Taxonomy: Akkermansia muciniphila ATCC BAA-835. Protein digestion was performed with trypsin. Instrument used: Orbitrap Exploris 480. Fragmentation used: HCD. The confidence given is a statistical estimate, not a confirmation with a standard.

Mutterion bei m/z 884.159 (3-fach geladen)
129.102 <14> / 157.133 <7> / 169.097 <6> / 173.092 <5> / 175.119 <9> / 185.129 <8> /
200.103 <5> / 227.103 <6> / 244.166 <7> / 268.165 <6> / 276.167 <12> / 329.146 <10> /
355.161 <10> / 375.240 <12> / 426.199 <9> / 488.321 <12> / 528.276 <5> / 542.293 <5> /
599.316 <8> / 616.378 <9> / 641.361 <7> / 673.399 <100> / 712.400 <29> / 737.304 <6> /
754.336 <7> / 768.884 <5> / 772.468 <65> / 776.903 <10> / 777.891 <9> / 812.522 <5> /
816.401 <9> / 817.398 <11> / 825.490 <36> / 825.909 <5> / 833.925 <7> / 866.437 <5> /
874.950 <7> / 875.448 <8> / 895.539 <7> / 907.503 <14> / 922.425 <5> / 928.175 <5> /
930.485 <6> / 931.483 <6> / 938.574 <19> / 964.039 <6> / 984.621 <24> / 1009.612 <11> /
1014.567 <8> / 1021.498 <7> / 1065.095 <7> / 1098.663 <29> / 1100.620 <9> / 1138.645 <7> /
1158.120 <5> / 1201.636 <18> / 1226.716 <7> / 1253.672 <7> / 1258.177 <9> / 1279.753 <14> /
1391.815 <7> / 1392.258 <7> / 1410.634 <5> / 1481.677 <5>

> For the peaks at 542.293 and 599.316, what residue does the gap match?
gap=57.023; residue=glycine (G); residue mass=57.021

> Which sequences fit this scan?
IAGGKDGIILAEDGNQNVLVGQIVTR
Conf.: 99%
Not ruled out: n/a

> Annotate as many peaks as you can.
157.133	a2
175.119	y1
185.129	b2
276.167	y2
488.321	y4
542.293	b6
599.316	b7
616.378	y5
673.399	y6
712.400	b8
772.468	y7
776.903	b16^2
825.490	b9
833.925	b17^2
874.950	b18-NH3^2
875.448	b18-NH3^2 13C
931.483	b19-NH3^2
938.574	b10
984.621	y9
1009.612	b11
1098.663	y10
1138.645	b12
1226.716	y11
1253.672	b13
Probable second peptide in the scan: QAEPEQAPAVISDATTIGEGYKPAVAEPKLVMPK (4+, m/z 884.72): b2 200.103, y2 244.166, b3 329.146, b4 426.199, b7 754.336, b9 922.425, b10 1021.498, y12 1279.753